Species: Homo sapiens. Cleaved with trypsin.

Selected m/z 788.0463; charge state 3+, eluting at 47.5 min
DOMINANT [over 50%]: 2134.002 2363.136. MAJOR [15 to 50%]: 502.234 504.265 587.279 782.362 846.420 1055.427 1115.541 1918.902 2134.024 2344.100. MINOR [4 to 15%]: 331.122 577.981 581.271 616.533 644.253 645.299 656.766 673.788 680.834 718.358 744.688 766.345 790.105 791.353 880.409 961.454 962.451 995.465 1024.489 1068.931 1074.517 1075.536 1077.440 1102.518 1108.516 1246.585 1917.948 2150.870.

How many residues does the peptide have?
Length: 21 residues.

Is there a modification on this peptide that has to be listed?
No modifications to list.

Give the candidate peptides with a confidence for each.
DLSQDIHGHLGDIDQDVEVEK - 0.99

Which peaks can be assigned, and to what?
| m/z | ion |
|---|---|
| 331.122 | int. SQD |
| 502.234 | b9++ |
| 504.265 | y4 |
| 587.279 | b11++ |
| 718.358 | y6 |
| 782.362 | precursor-NH3+++ |
| 791.353 | b7-H2O |
| 846.420 | y7 |
| 880.409 | b16++ |
| 961.454 | y8 |
| 962.451 | y8 isotope |
| 1074.517 | y9 |
| 1108.516 | b20++ |
| 1115.541 | y20-NH3++ |
| 1246.585 | y11 |
| 1918.902 | y17 |
| 2134.002 | y19 |

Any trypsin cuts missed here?
Missed cleavages: none.

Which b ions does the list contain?
b9, b11, b16 and b20.

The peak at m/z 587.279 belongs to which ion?
For m/z 587.279, the assignment is b11++: the first 11 residues (DLSQDIHGHLG), charge 2+.

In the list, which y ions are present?
y4, y6, y7, y8, y9, y11, y17 and y19.